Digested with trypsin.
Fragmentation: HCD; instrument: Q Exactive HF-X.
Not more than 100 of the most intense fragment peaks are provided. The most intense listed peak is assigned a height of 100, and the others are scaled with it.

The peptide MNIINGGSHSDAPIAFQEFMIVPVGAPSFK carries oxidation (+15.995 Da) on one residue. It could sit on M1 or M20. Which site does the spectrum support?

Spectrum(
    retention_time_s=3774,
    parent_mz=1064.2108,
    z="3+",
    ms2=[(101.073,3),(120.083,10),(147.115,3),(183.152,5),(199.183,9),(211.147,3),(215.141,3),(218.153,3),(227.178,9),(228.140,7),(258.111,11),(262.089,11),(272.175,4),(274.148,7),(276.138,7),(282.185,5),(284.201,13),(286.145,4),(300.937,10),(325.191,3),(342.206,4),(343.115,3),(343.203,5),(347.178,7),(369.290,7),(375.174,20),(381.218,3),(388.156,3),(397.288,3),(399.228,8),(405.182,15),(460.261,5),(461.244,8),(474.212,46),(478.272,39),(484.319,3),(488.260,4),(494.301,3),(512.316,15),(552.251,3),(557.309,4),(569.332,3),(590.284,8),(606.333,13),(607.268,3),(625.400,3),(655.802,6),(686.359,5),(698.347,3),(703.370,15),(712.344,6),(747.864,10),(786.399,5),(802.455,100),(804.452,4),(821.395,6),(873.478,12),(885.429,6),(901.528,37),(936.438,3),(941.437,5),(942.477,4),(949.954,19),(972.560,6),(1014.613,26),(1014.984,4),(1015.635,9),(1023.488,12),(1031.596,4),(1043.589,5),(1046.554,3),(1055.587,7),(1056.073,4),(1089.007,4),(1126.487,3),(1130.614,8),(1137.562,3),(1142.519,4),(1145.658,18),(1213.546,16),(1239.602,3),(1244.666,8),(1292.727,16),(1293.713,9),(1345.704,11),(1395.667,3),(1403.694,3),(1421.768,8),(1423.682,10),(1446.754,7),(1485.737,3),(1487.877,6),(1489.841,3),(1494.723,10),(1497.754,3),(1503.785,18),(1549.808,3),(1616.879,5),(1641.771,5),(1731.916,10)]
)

With the modification on M1 there is a fit to b3 at 375.174, b18²⁺ at 949.954 and y11 at 1145.658; with it on M20 there is not. The position is M1, as in M[Oxidation]NIINGGSHSDAPIAFQEFMIVPVGAPSFK.

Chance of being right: 0.99
Assigned peaks:
101.07,imm Q
120.08,imm F
147.12,y1
183.15,int. PI-CO
199.18,int. II-CO
211.15,int. PI
227.18,int. II
258.11,int. QE
262.09,b2
276.14,int. FQ
282.19,int. API
325.19,int. PVGA
347.18,a3
375.17,b3
381.22,y3
405.18,int. FQE
460.26,y4-H2O
461.24,y4-NH3
478.27,y4
488.26,b4
552.25,int. FQEF
606.33,y6
607.27,b12²⁺
655.80,b13²⁺
686.36,int. PIAFQE
712.34,b14²⁺
747.86,b15²⁺
802.46,y8
821.40,b16²⁺
885.43,b17²⁺
901.53,y9
941.44,b18-NH3²⁺
949.95,b18²⁺
1014.61,y10
1023.49,b19²⁺
1089.01,b20²⁺
1145.66,y11
1213.55,b12
1292.73,y12
1421.77,y13
1423.68,b14
1494.72,b15